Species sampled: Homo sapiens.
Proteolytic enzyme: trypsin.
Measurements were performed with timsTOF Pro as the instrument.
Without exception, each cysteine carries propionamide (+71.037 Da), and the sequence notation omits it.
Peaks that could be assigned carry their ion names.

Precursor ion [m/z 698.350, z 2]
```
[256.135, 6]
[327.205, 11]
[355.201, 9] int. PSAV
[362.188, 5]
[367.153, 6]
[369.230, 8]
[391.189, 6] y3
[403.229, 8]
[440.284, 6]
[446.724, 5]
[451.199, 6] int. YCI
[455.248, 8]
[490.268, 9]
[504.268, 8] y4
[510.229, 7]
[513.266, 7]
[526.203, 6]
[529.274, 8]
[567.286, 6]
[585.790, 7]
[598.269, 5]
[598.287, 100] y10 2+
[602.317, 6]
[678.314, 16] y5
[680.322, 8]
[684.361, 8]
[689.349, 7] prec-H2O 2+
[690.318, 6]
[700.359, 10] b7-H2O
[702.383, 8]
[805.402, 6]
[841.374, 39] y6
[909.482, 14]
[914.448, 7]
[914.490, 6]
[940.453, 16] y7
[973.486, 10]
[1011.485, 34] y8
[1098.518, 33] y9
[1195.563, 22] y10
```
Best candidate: SLPSAVYCIEDK - near certain, 99%
Mods: only the fixed ones; Explained intensity: 61%; Bonds covered: 8 of 11; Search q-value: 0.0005; Protein: U4/U6.U5 tri-snRNP-associated protein 1 (SART1, O43290); Position in protein: 667-678; Organism: Homo sapiens; Order not fixed by the main ion series: S1-L2, E10-K12